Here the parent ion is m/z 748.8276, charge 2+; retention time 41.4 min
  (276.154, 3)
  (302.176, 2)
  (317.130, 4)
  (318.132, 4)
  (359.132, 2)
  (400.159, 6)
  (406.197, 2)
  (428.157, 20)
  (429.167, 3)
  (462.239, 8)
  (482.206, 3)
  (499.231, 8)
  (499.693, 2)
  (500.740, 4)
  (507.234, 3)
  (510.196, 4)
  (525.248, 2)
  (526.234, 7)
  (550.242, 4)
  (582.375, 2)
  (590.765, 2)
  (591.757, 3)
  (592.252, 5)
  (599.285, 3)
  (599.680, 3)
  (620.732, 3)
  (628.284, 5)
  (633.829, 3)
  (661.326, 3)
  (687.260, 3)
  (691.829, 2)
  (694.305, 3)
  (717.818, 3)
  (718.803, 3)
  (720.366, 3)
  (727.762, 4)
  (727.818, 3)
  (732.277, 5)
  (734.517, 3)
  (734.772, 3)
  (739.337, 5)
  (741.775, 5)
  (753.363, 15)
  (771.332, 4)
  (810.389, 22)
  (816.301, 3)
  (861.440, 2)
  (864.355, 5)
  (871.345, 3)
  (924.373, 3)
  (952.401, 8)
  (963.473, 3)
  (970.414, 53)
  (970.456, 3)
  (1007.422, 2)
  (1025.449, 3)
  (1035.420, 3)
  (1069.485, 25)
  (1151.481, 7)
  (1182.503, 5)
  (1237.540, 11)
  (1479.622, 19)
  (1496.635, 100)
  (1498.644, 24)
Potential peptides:
1. (pyro)-QMGQVC(cam)GGPHWEK: 99%
Mods: cyclisation to pyroglutamate on the N-terminus and carbamidomethylation on C6; Theoretical neutral mass: 1495.6337 Da; Bond coverage: 7 of 12; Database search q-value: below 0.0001; Order not shown by the fragments: Q1-Q4, G8-P9, E12-K13
Ions assigned:
  (276.154, 3) = y2+
  (302.176, 2) = unknown
  (317.130, 4) = unknown
  (318.132, 4) = unknown
  (359.132, 2) = unknown
  (400.159, 6) = unknown
  (406.197, 2) = unknown
  (428.157, 20) = b4+
  (429.167, 3) = unknown
  (462.239, 8) = y3+
  (482.206, 3) = unknown
  (499.231, 8) = unknown
  (499.693, 2) = unknown
  (500.740, 4) = unknown
  (507.234, 3) = unknown
  (510.196, 4) = b5-NH3+
  (525.248, 2) = unknown
  (526.234, 7) = y9-H2O++
  (550.242, 4) = internal PHWE
  (582.375, 2) = unknown
  (590.765, 2) = y10-NH3++
  (591.757, 3) = unknown
  (592.252, 5) = unknown
  (599.285, 3) = y4+
  (599.680, 3) = unknown
  (620.732, 3) = unknown
  (628.284, 5) = unknown
  (633.829, 3) = unknown
  (661.326, 3) = unknown
  (687.260, 3) = b6+
  (691.829, 2) = unknown
  (694.305, 3) = unknown
  (717.818, 3) = unknown
  (718.803, 3) = unknown
  (720.366, 3) = unknown
  (727.762, 4) = unknown
  (727.818, 3) = unknown
  (732.277, 5) = unknown
  (734.517, 3) = unknown
  (734.772, 3) = unknown
  (739.337, 5) = unknown
  (741.775, 5) = unknown
  (753.363, 15) = y6+
  (771.332, 4) = unknown
  (810.389, 22) = y7+
  (816.301, 3) = unknown
  (861.440, 2) = unknown
  (864.355, 5) = unknown
  (871.345, 3) = unknown
  (924.373, 3) = unknown
  (952.401, 8) = y8-H2O+
  (963.473, 3) = unknown
  (970.414, 53) = y8+
  (970.456, 3) = unknown
  (1007.422, 2) = unknown
  (1025.449, 3) = unknown
  (1035.420, 3) = b10+
  (1069.485, 25) = y9+
  (1151.481, 7) = unknown
  (1182.503, 5) = unknown
  (1237.540, 11) = y11-NH3+
  (1479.622, 19) = unknown
  (1496.635, 100) = prec+
  (1498.644, 24) = unknown

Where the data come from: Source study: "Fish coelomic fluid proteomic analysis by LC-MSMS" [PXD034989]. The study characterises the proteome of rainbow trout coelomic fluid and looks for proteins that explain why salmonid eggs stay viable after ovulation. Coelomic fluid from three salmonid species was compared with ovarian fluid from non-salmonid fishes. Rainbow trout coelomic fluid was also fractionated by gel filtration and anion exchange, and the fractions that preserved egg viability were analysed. The proteins were cleaved with trypsin. Which instrument? timsTOF Pro.